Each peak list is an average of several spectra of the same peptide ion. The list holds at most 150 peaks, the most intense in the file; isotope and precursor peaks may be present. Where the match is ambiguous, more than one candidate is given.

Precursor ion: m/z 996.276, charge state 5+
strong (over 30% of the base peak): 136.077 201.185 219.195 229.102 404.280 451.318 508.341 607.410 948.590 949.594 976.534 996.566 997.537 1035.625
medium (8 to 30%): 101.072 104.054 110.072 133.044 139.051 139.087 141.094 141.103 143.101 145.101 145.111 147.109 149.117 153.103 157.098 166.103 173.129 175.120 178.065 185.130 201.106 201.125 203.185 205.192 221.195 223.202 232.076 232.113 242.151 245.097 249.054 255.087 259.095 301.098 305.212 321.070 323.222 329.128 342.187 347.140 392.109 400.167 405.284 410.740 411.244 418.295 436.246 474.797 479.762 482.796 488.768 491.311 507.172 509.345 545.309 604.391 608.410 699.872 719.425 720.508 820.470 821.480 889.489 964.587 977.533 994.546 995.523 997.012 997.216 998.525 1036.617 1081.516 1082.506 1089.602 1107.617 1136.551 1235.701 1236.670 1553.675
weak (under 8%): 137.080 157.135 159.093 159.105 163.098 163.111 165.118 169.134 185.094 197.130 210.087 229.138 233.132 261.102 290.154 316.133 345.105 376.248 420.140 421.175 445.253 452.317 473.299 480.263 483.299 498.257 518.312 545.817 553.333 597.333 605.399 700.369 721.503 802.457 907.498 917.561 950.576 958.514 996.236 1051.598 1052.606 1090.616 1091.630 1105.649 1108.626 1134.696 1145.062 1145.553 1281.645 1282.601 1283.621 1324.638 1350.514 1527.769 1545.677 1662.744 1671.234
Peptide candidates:
- [iTRAQ8plex]-VSIDTSSLQYENDDLM[Oxidation]RPDFNNDDYAIAC[Carbamidomethyl]C[Carbamidomethyl]VSPMIVGK[iTRAQ8plex], fairly high, 85%
- none of these, very low, 15%
Protein match: Formate acetyltransferase 1 (pflB, P09373)
Species: Escherichia coli
Identified fragments: y(2)+ at 508.341, Y immonium at 136.077, y(3)+ at 607.410, y(6)+ at 948.590, y(1)+ at 451.318, b(1)+ at 404.280, b(7)-H2O+ at 976.534, y(7)+ at 1035.625, internal PM at 229.102, y(6)+ isotope at 949.594, b(4)+ at 719.425, b(9)+ at 1235.701, C(cam) immonium at 133.044, intact tag at 305.212, y(4)+ at 720.508, b(7)+ at 994.546, b(7)-H2O+ isotope at 977.533, b(8)+ at 1107.617, Q immonium at 101.072, y(2)+ isotope at 509.345, b(3)+ at 604.391, y(3)+ isotope at 608.410, internal C[Carbamidomethyl]VS-H2O at 329.128, M immonium at 104.054, internal PM-CO at 201.106, b(2)+ at 491.311, y(7)+ isotope at 1036.617, internal C[Carbamidomethyl]VS at 347.140, b(5)+ at 820.470, internal LQ at 242.151, internal VG at 157.098, internal PMI at 342.187, y(6)++ at 474.797, b(6)-H2O+ at 889.489, internal C[Carbamidomethyl]C[Carbamidomethyl] at 321.070, internal SI-CO at 173.129, internal AC[Carbamidomethyl]C[Carbamidomethyl] at 392.109, b(5)+ isotope at 821.480, internal AC[Carbamidomethyl] at 232.076, b(8)-H2O+ at 1089.602, internal AI at 185.130, internal C[Carbamidomethyl]C[Carbamidomethyl]VS at 507.172, b(1)+ isotope at 405.284, internal SI at 201.125, b(11)+ at 1527.769, internal AI-CO at 157.135, b(8)-H2O+ isotope at 1090.616, y(4)+ isotope at 721.503, b(2)-H2O+ at 473.299, b(6)+ at 907.498, y(1)+ isotope at 452.317, Y immonium isotope at 137.080, b(3)+ isotope at 605.399, b(8)+ isotope at 1108.626, b(5)-H2O+ at 802.457, internal SPM at 316.133, internal NDD at 345.105, internal SP at 185.094, b(8)-H2O+ 2nd isotope at 1091.630, internal C[Carbamidomethyl]C[Carbamidomethyl]V at 420.140, y(7)++ at 518.312, internal QYE at 421.175, y(8)+ at 1134.696

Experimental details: Sample source (organism): Escherichia coli. Fragmented by HCD.